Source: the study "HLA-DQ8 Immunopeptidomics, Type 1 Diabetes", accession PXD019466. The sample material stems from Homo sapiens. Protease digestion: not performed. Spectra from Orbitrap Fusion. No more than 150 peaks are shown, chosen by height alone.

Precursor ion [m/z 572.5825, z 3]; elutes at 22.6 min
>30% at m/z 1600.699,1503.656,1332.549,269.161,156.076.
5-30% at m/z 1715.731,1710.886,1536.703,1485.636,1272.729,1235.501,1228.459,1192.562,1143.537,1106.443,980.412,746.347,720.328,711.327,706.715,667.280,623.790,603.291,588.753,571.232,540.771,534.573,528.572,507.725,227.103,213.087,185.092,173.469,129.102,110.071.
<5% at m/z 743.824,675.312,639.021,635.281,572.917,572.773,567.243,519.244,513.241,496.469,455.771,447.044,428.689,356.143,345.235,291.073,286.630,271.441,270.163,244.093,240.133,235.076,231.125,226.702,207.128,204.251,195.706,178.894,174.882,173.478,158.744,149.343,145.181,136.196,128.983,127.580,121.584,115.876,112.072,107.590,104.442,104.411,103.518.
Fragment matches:
1600.70,y13
156.08,y1
1332.55,b11
1503.66,y12
269.16,y2
110.07,Imm-H
185.09,a2
1536.70,y13-CH4SO
746.35,y6
1715.73,prec
1485.64,y12-H2O
213.09,b2
980.41,y8
227.10,int(PE)
356.14,int(PEE)
675.31,y5
244.09,int(QD)
235.08,int(SM[Oxidation])
270.16,y2 M+1
Proposed sequence: DPEEKHSM[Oxidation]AYQDLH, firm, 99%
Modifications: oxidation on M8
Precursor mass error: -0.0 ppm
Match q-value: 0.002
Order not fixed by the main ion series: E3-H6, S7-M8, Y10-Q11